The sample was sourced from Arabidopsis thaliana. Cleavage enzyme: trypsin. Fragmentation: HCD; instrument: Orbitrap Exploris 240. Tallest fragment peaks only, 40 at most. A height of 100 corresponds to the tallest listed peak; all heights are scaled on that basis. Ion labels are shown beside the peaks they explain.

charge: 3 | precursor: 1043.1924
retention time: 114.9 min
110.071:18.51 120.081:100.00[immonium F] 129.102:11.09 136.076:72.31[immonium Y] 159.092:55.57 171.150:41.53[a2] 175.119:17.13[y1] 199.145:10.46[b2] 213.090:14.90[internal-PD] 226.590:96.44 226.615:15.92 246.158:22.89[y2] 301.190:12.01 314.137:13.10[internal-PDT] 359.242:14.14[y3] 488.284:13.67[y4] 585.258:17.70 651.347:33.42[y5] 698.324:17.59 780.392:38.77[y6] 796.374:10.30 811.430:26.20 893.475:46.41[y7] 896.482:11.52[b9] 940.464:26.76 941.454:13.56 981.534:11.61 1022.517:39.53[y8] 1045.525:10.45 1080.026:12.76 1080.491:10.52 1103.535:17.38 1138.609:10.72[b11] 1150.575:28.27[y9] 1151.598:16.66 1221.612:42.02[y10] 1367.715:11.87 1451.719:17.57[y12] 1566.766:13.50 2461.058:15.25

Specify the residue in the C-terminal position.
The residue is arginine (R).

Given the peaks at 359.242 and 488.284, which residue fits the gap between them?
Gap 129.042: glutamate (E), residue mass 129.043.

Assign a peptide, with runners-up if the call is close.
  VVPDTAAELIEYFLDTEAQEIEYEIAR	0.99

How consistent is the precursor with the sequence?
We calculate m/z 1043.1834, so the error is +8.6 ppm.

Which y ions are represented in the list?
y1, y2, y3, y4, y5, y6, y7, y8, y9, y10 and y12.